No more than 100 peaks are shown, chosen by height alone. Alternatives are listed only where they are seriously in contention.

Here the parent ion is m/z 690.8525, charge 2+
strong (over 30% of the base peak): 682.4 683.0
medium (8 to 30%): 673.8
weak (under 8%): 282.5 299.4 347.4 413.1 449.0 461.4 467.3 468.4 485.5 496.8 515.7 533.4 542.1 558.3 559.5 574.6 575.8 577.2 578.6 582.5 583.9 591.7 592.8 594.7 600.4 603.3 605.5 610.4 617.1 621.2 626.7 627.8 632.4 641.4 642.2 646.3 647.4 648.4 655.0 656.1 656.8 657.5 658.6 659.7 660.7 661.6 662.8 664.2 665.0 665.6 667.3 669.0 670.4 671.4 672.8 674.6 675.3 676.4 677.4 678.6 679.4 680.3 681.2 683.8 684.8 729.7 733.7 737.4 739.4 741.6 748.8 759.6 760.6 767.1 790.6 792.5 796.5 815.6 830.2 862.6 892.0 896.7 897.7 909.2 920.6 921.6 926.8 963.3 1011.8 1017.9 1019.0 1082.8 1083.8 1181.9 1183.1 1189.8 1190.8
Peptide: QAVADHANNLATR
Match probability: 99%
Competing matches: none found
Modifications: none | Chemical formula: C56H93N21O20 | Theoretical neutral mass: 1379.6906 Da | Cleavages seen: 5 of 12 | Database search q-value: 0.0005
Annotated peaks: y10(2+) at 542.1; y11(2+) at 591.7; b7-H2O at 675.3; b7-H2O M+1 at 676.4; y7 at 759.6; y7 M+1 at 760.6; y8 at 896.7; y8 M+1 at 897.7; y9 at 1011.8; y10 at 1082.8; y10 M+1 at 1083.8

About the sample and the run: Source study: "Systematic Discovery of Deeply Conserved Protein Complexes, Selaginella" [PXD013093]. Sample species: Selaginella moellendorffii. Experimental condition: run type: fraction series; material: green tissue; extract: native protein extract, size exclusion chromatography; fraction: SEC fraction 23. Proteolytic enzyme: trypsin. Tandem mass spectra were obtained on Orbitrap Fusion Lumos. Fragment tolerance: 0.5 m/z.